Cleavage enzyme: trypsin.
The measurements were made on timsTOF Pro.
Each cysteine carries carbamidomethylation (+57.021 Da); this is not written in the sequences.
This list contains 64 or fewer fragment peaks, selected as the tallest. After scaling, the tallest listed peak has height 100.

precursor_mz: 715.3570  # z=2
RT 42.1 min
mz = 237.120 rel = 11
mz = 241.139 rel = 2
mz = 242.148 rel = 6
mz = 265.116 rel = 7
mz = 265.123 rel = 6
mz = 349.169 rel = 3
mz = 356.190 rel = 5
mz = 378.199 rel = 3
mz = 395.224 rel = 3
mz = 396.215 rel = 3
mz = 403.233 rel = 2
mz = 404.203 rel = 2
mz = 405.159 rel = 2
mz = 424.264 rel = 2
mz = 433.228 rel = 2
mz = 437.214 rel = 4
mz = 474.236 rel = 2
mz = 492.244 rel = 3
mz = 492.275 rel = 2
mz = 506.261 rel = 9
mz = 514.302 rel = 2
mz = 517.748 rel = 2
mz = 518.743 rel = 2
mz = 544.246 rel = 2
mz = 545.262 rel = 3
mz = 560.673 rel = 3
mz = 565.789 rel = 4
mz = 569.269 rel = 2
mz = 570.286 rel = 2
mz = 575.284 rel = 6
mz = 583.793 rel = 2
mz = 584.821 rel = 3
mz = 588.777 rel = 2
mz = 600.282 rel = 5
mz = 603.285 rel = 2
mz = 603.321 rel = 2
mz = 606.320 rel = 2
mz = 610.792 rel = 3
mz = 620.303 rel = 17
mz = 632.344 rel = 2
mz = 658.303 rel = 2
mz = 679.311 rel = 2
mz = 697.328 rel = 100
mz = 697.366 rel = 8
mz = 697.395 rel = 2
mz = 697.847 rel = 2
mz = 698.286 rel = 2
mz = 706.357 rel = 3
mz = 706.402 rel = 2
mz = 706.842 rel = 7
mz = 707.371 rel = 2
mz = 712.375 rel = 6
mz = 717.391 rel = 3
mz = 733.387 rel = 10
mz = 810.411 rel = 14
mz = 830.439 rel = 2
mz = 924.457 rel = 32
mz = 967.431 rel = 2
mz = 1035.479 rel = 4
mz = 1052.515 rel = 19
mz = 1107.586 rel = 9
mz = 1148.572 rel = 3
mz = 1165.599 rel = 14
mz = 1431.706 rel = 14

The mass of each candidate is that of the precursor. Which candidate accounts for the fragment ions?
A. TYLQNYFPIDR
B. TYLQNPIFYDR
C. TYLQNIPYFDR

C, that is, TYLQNIPYFDR. Matched fragment ions of the b and y series: 9 for A, 10 for B and 14 for C.

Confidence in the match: 0.99
Labelled peaks: 237.12 (a2); 242.15 (int(LQ)); 265.12 (b2); 349.17 (y5^2+); 356.19 (int(LQN)); 378.20 (b3); 437.21 (y3); 506.26 (b4); 600.28 (y4); 620.30 (b5); 697.33 (y5); 706.36 (prec-H2O^2+); 706.84 (prec-NH3^2+); 733.39 (b6); 810.41 (y6); 830.44 (b7); 924.46 (y7); 1035.48 (y8-NH3); 1052.52 (y8); 1148.57 (y9-NH3); 1165.60 (y9)